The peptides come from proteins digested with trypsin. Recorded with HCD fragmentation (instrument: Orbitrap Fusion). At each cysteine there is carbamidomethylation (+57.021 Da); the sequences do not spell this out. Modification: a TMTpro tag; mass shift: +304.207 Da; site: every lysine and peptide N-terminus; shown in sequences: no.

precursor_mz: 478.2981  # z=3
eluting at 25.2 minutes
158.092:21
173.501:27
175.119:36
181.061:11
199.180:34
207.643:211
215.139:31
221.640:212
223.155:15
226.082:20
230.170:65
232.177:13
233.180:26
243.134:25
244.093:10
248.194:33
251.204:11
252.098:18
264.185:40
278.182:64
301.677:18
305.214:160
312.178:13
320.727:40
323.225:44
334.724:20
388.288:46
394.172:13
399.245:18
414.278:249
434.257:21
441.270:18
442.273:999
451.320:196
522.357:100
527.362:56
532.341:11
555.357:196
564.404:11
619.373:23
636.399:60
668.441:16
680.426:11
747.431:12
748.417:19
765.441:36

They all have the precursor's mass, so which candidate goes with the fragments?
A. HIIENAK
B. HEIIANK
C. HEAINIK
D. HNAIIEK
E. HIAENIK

A; HIIENAK. How many b and y ions does each candidate match? 11 for A, 5 for B, 4 for C, 3 for D and 6 for E.

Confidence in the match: good
Runners-up: HLLENAK (speculative)
Ions assigned (first sequence):
451.320: y1+
522.357: y2+
636.399: y3+
765.441: y4+
442.273: b1+
221.640: b1++
555.357: b2+
278.182: b2++
668.441: b3+
334.724: b3++
399.245: b4++
619.373: y3-NH3+
747.431: y4-H2O+
748.417: y4-NH3+
414.278: a1+
527.362: a2+
215.139: internal-IE-CO
226.082: internal-EN-H2O
243.134: internal-IE
244.093: internal-EN
305.214: intact tag